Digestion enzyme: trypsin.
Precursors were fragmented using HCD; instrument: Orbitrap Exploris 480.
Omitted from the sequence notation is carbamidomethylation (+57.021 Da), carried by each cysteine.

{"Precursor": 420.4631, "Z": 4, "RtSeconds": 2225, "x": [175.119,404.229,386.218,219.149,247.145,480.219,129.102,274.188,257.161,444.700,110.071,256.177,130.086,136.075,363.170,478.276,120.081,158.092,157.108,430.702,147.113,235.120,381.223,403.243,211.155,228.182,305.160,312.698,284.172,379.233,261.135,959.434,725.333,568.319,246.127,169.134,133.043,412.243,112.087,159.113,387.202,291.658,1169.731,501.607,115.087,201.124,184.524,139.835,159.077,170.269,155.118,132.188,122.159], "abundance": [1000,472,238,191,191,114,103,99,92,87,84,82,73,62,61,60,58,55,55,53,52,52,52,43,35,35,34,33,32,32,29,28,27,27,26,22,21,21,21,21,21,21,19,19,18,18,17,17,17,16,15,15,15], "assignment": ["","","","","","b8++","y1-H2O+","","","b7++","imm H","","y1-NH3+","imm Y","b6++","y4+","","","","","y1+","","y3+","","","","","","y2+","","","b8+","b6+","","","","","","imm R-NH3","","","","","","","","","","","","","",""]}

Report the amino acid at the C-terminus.
Lysine, K.

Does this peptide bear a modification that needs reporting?
Nope.

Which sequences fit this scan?
TTNRHDYAIEPPHK - 99%

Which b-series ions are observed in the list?
b6, b7 and b8.

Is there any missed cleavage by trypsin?
The sequence shows 1: after R4.